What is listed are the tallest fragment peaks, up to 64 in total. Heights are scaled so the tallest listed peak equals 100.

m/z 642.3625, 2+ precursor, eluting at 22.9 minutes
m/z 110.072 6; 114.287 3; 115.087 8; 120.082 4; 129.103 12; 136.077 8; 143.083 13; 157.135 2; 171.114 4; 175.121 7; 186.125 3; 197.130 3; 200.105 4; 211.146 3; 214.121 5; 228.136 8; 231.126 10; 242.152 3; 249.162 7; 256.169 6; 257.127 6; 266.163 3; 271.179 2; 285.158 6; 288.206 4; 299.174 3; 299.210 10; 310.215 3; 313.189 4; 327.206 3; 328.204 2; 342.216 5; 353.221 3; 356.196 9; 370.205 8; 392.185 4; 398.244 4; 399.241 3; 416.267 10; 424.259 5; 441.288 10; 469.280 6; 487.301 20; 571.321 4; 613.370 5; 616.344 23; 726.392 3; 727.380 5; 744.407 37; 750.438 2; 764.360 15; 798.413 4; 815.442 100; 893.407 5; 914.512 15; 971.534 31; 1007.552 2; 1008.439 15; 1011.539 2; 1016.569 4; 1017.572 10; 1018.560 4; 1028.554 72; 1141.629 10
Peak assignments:
115.087: a2
143.083: b2
171.114: int(LG)
175.121: y1
200.105: int(AQ)
214.121: int(GGV)
228.136: int(LGG)
242.152: int(ALG)
256.169: b3
271.179: y2-NH3
285.158: int(GGVA)
288.206: y2
299.174: int(VAQ)
313.189: b4
327.206: int(LGGV)
342.216: y3-NH3
356.196: int(GVAQ)
370.205: b5
399.241: y4-NH3
416.267: y4
441.288: a6
469.280: b6
487.301: y5
571.321: y12^2+
616.344: y6
726.392: y7-H2O
727.380: y7-NH3
744.407: y7
798.413: y8-NH3
815.442: y8
914.512: y9
971.534: y10
1011.539: y11-NH3
1028.554: y11
1141.629: y12
Rank 1: AALGGVAQEAGALR
Posterior probability: 99%
Modifications: none
Error: +8.6 ppm
Cleavages seen: 11 of 13
From protein: Radical SAM protein (C3Y92_07695, A0A4P6HJ54)
Neutral mass: 1282.710 Da
Residues the ladder does not order: G11-A12
Probably mixed in: LYDEPFESER (2+), giving b3 392.185, y6 764.360, y7 893.407, y8 1008.439

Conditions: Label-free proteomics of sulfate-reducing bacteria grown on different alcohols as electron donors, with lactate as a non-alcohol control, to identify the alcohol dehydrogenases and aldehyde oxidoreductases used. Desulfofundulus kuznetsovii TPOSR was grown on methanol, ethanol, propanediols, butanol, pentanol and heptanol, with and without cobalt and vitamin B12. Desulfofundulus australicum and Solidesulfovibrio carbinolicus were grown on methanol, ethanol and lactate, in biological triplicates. Peptides were generated by digestion with trypsin. These are HCD spectra acquired on Orbitrap Exploris 480.